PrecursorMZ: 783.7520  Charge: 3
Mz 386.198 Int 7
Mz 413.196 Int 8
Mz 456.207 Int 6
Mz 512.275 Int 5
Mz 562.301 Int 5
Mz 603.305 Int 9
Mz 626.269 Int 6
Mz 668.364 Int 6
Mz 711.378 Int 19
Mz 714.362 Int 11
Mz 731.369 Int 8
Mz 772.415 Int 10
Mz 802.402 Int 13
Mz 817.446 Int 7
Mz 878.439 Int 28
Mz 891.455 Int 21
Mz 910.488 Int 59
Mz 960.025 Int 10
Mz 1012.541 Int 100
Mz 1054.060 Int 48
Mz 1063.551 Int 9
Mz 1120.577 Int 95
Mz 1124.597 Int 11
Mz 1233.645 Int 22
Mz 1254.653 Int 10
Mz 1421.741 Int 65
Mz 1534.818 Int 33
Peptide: IESTVGEVLSTIGK[+57.0215]FQAEQQK
Estimated confidence: 90%
Not ruled out: none
PTMs: carbamidomethylation on K14 | Monoisotopic mass: 2348.2224 Da | Mass error: +5.0 ppm | Bonds covered: 12 of 20 | Order not shown by the fragments: I1-E2, S3-T4, G6-E7, S10-T11, A17-K21
Labelled peaks: 1120.577 = y9, 1421.741 = y12, 910.488 = y16++, 1054.060 = y19++, 1534.818 = y13, 878.439 = y7, 1233.645 = y10, 711.378 = y12++, 960.025 = y17++, 1063.551 = y8, 603.305 = y5, 413.196 = b4-H2O, 731.369 = y6, 817.446 = y14++, 386.198 = y3-NH3, 512.275 = b5-H2O

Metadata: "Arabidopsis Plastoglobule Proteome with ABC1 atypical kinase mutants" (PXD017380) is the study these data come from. The sample was sourced from Arabidopsis thaliana. Sample conditions: strain: Col-0; time: 2.5 weeks growth; medium: soil, 16 hour photoperiod. Protease used: trypsin. Spectra from Q Exactive.